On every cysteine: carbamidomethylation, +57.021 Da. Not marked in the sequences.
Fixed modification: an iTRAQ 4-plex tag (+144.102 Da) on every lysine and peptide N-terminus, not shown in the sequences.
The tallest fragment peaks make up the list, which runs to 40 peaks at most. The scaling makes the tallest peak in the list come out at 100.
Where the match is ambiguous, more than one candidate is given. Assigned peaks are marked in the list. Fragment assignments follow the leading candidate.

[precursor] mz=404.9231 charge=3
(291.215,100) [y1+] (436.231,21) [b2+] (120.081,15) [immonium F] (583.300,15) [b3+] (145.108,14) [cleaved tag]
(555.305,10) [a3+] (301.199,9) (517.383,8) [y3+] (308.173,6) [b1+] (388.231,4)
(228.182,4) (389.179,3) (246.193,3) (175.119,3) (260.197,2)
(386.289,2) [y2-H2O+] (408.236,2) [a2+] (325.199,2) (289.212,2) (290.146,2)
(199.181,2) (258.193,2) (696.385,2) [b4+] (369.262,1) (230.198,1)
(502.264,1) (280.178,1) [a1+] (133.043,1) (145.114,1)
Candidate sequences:
  YQFLLLK (confidence 0.99)
Modifications: only the fixed ones | Calculated mass: 1211.7522 Da | Precursor mass error: -3.9 ppm | Intensity explained: 81% | Taxon: Mus musculus | Precursor neutral mass: 1211.747 Da

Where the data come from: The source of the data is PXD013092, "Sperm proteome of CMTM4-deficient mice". The sample derives from Mus musculus. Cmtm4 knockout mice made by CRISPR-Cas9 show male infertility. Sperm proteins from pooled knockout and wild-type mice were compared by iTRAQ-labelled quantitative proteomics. For digestion, trypsin was used. Data acquired on Q Exactive.